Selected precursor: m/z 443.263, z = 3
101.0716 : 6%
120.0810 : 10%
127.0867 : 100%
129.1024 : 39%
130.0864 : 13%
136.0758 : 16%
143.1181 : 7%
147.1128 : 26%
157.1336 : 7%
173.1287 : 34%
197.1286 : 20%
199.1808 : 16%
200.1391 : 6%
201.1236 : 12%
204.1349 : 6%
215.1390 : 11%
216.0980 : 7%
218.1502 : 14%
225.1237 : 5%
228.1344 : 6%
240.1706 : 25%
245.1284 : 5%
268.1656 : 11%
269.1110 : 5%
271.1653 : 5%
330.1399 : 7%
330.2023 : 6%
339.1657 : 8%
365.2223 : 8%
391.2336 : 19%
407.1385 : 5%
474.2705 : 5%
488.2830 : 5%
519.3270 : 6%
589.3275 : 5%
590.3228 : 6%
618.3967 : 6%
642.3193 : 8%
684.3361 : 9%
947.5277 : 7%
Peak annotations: 101.07 -> immonium Q, 120.08 -> immonium F, 127.09 -> a1, 129.10 -> y1-H2O, 130.09 -> y1-NH3, 147.11 -> y1, 200.14 -> internal IN-CO, 216.10 -> internal SQ, 228.13 -> internal IN, 240.17 -> a2, 245.13 -> internal PF, 268.17 -> b2, 330.14 -> internal NSQ, 365.22 -> y6-NH3++, 391.23 -> y3, 474.27 -> y8++, 519.33 -> y4, 618.40 -> y5, 947.53 -> y8
Interpretation: (cam)-PIINSQVKPFK
Conf.: more likely than not
Runners-up: none

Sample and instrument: The proteins underwent trypsin digestion. What were the spectra measured on? Q Exactive.